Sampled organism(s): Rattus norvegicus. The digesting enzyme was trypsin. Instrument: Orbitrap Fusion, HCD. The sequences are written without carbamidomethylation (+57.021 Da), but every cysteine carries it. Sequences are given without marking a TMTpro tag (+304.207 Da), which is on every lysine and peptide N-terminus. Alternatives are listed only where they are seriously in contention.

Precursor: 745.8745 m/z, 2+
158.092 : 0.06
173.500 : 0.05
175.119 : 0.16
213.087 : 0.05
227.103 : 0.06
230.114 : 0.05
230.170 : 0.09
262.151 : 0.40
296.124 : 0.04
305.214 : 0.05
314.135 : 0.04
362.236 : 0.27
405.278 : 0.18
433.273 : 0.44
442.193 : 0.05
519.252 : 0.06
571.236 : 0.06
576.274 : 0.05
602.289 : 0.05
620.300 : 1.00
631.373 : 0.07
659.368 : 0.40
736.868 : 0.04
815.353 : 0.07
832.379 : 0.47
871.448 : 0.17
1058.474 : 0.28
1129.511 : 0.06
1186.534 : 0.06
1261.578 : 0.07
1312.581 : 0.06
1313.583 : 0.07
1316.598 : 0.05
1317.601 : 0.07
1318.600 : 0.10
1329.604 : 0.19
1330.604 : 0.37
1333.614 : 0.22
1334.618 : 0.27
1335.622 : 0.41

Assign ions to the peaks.
m/z 175.119: y1
m/z 262.151: y2
m/z 519.252: y4
m/z 620.300: y5
m/z 832.379: y7
m/z 1058.474: y9
m/z 1129.511: y10
m/z 362.236: b1
m/z 433.273: b2
m/z 659.368: b4
m/z 871.448: b6
m/z 158.092: y1-NH3
m/z 602.289: y5-H2O
m/z 815.353: y7-NH3
m/z 405.278: a2
m/z 631.373: a4
m/z 736.868: prec-H2O^2
m/z 213.087: internal PD
m/z 227.103: internal PE
m/z 230.114: internal TQ
m/z 296.124: internal PDT-H2O
m/z 314.135: internal PDT
m/z 442.193: internal PDTQ
m/z 571.236: internal PDTQE
m/z 305.214: tag ion

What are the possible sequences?
GAPEPDTQESR
P(correct): 99%

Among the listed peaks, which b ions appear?
b1, b2, b4 and b6.